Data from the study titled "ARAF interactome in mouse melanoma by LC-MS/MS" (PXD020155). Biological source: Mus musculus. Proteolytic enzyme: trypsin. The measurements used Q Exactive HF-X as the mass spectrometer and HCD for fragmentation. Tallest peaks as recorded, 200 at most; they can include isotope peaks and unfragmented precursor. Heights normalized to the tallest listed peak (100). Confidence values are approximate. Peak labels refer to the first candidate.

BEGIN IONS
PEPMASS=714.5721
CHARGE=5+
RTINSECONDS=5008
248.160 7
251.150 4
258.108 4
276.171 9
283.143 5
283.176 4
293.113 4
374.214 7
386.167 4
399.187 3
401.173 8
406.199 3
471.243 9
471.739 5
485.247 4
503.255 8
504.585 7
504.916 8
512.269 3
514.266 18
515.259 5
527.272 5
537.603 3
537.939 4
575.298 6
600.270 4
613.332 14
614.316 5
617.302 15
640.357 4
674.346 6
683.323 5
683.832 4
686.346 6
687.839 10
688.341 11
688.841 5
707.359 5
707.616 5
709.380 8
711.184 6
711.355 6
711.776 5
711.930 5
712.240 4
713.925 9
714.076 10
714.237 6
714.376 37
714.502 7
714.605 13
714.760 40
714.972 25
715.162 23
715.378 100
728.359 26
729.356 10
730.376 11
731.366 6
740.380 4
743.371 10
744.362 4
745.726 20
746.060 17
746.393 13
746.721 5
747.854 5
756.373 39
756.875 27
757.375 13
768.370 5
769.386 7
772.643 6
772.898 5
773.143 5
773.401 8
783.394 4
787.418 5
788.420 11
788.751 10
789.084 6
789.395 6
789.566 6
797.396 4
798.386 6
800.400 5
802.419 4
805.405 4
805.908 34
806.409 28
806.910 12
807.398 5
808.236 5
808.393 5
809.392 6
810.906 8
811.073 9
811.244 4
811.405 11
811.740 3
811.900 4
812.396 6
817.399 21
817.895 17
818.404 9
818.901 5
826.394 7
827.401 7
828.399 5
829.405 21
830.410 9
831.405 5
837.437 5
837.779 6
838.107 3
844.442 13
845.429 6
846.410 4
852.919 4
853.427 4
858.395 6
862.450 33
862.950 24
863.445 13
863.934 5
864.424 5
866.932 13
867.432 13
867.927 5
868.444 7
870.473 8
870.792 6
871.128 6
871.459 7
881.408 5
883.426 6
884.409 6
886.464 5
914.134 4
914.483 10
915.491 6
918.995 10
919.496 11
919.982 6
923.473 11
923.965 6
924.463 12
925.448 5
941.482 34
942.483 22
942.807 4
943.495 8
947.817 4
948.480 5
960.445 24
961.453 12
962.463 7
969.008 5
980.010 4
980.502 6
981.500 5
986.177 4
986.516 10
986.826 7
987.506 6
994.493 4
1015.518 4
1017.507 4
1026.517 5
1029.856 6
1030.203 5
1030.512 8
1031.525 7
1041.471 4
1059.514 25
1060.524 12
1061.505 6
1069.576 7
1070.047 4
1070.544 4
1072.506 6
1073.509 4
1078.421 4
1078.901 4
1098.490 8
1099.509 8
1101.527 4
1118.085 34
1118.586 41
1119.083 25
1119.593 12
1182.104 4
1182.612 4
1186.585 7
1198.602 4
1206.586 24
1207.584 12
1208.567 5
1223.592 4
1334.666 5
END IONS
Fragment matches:
m/z 248.160: y2 +TK
m/z 743.371: y6
m/z 858.395: y7 +D
m/z 614.316: y10(2+) +RNV
m/z 687.839: y11(2+) +F
m/z 756.373: y12(2+) +H
m/z 504.585: y12(3+)
m/z 805.908: y13(2+) +V
m/z 537.603: y13(3+)
m/z 862.450: y14(2+) +L
m/z 575.298: y14(3+)
m/z 918.995: y15(2+) +L
m/z 1118.085: y19(2+)
m/z 745.726: y19(3+)
m/z 788.420: y20(3+) +K
m/z 837.437: y21(3+) +F
m/z 870.473: y22(3+) +V
m/z 914.134: y23(3+) +M
m/z 947.817: y24(3+) +T
m/z 986.177: y25(3+) +D
m/z 401.173: b3 +RED
m/z 514.266: b4 +I
m/z 613.332: b5 +V
m/z 728.359: b6 +D
m/z 829.405: b7 +T
m/z 960.445: b8 +M
m/z 1059.514: b9 +V
m/z 1206.586: b10 +F
m/z 1334.666: b11 +K
m/z 817.399: b14(2+) +PSD
m/z 866.932: b15(2+) +V
m/z 923.473: b16(2+) +L
m/z 980.010: b17(2+) +L
m/z 1029.856: b26(3+)
m/z 747.854: y12-NH3(2+)
m/z 797.396: y13-NH3(2+)
m/z 406.199: b7-H2O(2+)
m/z 707.359: b12-H2O(2+)
m/z 808.393: b14-H2O(2+)
m/z 914.483: b16-H2O(2+)
m/z 1031.525: a9
m/z 276.171: int FK
m/z 399.187: int PSDV
m/z 485.247: int RNVD
m/z 512.269: int PSDVL
m/z 504.916: y12(3+) M+1
m/z 537.939: y13(3+) M+1
m/z 688.341: y11(2+) M+1
m/z 688.841: y11(2+) M+2
m/z 729.356: b6 M+1
m/z 746.060: y19(3+) M+1
m/z 746.393: y19(3+) M+2
m/z 756.875: y12(2+) M+1
m/z 757.375: y12(2+) M+2
m/z 788.751: y20(3+) M+1
m/z 789.084: y20(3+) M+2
m/z 806.409: y13(2+) M+1
m/z 806.910: y13(2+) M+2
m/z 817.895: b14(2+) M+1
m/z 818.404: b14(2+) M+2
m/z 818.901: b14(2+) M+3
m/z 830.410: b7 M+1
m/z 862.950: y14(2+) M+1
m/z 863.445: y14(2+) M+2
m/z 867.432: b15(2+) M+1
m/z 867.927: b15(2+) M+2
m/z 919.496: y15(2+) M+1
m/z 961.453: b8 M+1
m/z 962.463: b8 M+2
m/z 986.516: y25(3+) M+1
m/z 1060.524: b9 M+1
m/z 1118.586: y19(2+) M+1
m/z 1119.083: y19(2+) M+2
m/z 1119.593: y19(2+) M+3
m/z 1207.584: b10 M+1
Interpretation: REDIVDTMVFKPSDVLLVHFRNVDFNYATK
Posterior probability: 99%
Mods: none | Elemental formula: C162H250N42O47S | Precursor mass error: +1.6 ppm | Protein: Ataxin-2-like protein (Atxn2l, Q7TQH0) | Location: 174-203 | Organism: Mus musculus | Observed mass: 3567.824 Da | Order taken from the database: R1-D3, P12-D14, R21-V23, F25-N26, Y27-A28, T29-K30